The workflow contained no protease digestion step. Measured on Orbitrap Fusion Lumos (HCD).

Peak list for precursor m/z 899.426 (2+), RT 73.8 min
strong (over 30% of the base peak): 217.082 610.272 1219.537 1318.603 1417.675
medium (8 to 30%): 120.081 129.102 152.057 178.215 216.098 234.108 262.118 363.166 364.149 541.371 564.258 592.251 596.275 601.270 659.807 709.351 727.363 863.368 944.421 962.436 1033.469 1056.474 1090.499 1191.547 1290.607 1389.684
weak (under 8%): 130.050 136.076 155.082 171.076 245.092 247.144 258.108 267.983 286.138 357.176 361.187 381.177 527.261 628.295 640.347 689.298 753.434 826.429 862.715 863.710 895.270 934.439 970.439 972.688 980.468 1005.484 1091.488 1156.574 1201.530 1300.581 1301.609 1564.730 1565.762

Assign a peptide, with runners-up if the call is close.
YSFGHPSSVAGEVVFNT - firm, 99%

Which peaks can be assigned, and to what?
120.081 -> imm(F) | 136.076 -> imm(Y) | 216.098 -> y2-H2O | 217.082 -> y2-NH3 | 234.108 -> y2 | 247.144 -> int. VF | 258.108 -> int. AGE | 262.118 -> int. FN | 286.138 -> int. GEV | 357.176 -> int. VAGE | 361.187 -> int. VFN | 363.166 -> y3-H2O | 364.149 -> y3-NH3 | 381.177 -> y3 | 564.258 -> a5 | 592.251 -> b5 | 601.270 -> b12-H2O(2+) | 610.272 -> b12(2+) | 659.807 -> b13(2+) | 689.298 -> b6 | 863.368 -> b8 | 934.439 -> a9 | 944.421 -> b9-H2O | 962.436 -> b9 | 1005.484 -> y10-NH3 | 1033.469 -> b10 | 1090.499 -> b11 | 1191.547 -> a12 | 1201.530 -> b12-H2O | 1219.537 -> b12 | 1290.607 -> a13 | 1318.603 -> b13 | 1389.684 -> a14 | 1417.675 -> b14 | 1564.730 -> b15

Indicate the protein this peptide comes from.
Carbamoyl-phosphate synthase [ammonia], mitochondrial (CPS1, P31327), residues 59 to 75.

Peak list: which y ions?
y2 and y3.